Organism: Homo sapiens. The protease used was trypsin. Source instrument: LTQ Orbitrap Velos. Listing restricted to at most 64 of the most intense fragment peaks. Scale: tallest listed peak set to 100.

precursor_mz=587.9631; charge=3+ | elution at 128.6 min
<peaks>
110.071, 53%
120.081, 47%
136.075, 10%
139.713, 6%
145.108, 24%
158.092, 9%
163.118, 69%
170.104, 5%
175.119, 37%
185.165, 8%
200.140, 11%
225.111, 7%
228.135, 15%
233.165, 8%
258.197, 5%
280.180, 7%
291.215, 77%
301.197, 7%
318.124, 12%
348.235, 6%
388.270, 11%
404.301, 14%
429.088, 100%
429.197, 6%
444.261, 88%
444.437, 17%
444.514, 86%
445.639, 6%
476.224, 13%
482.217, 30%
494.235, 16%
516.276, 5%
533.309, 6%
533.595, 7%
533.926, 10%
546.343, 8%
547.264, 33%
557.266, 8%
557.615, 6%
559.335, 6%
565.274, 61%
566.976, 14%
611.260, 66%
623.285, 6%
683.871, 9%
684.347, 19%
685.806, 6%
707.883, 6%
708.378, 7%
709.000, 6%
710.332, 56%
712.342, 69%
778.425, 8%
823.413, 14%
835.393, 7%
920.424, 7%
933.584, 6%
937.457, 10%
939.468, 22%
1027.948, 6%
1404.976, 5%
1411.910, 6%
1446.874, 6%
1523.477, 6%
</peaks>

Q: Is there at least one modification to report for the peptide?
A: Yes, specifically an iTRAQ 4-plex tag on the N-terminus and carbamidomethylation on C12.

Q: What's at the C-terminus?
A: Arginine [R].

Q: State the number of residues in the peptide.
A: A total of 13 residues.

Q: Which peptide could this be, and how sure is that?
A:
1. [+144.1021]-DFSAFINLVEFC[+57.0215]R: 0.99

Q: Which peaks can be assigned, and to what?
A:
* 175.119 = y1 +R
* 482.217 = y3 +FC[+57.0215]
* 611.260 = y4 +E
* 710.332 = y5 +V
* 823.413 = y6 +L
* 937.457 = y7 +N
* 494.235 = b3 +[+144.1021]-DFS
* 565.274 = b4 +A
* 712.342 = b5 +F
* 939.468 = b7 +IN
* 158.092 = y1-NH3
* 318.124 = y2-NH3
* 920.424 = y7-NH3
* 476.224 = b3-H2O
* 547.264 = b4-H2O
* 684.347 = a5
* 120.081 = F immonium
* 145.108 = cleaved tag

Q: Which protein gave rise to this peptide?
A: DNA-dependent protein kinase catalytic subunit (PRKDC, P78527), residues 619 to 631.